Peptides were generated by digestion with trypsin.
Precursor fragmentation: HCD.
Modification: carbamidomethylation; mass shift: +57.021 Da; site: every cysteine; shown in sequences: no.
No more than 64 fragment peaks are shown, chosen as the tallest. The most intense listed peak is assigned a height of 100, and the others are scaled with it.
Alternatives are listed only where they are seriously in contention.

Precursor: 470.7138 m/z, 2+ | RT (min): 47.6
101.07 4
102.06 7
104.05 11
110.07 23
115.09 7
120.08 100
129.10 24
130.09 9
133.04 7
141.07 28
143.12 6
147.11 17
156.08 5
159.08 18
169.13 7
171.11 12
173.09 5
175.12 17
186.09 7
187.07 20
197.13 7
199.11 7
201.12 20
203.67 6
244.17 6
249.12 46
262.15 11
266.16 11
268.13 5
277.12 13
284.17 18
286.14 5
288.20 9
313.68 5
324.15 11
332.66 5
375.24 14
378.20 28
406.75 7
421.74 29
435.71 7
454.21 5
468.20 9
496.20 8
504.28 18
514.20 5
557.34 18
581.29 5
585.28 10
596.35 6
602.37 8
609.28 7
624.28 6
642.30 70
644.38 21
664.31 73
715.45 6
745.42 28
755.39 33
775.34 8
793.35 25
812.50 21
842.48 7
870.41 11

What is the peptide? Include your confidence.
{"FECELSR": 0.99}

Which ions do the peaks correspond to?
F immonium: 120.08
y5: 664.31
a2: 249.12
y6: 793.35
y4: 504.28
y1: 175.12
y3: 375.24
b2: 277.12
y5-NH3(2+): 324.15
y2: 262.15
y6-H2O: 775.34
C(cam) immonium: 133.04
E immonium: 102.06
y5(2+): 332.66

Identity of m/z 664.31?
For m/z 664.31, the assignment is y5: the last 5 residues (CELSR), charge 1+.

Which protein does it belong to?
Titin (TTN, Q8WZ42), residues 13320 to 13326.

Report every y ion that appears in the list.
y1, y2, y3, y4, y5 and y6.